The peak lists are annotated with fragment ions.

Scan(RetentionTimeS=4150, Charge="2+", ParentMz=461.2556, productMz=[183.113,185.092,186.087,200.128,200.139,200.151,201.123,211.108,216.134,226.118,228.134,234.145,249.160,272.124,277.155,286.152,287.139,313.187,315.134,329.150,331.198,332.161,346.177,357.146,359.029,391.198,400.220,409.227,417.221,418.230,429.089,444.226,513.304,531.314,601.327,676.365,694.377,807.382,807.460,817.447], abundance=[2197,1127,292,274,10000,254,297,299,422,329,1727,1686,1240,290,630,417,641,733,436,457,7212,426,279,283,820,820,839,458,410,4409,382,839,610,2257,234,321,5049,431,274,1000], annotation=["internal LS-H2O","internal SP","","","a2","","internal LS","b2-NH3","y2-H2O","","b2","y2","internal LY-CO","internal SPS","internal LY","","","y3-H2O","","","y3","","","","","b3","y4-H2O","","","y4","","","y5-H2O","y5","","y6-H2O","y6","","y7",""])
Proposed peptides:
- NLYLSPSK (confidence 99%)
Mass error: -0.1 ppm | Bonds covered: 6 of 7 | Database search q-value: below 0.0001 | Protein match: Biosynthetic peptidoglycan transglycosylase (mtgA, Q8KAX6) | Species: Chlorobaculum tepidum | Neutral mass: 920.497 Da

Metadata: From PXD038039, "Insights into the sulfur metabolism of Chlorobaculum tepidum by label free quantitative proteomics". Biological source: Chlorobaculum tepidum TLS. Experimental condition: material: whole cell lysate; time: 20 hours post incubation. The proteins underwent trypsin digestion. Method used for fragmentation: HCD.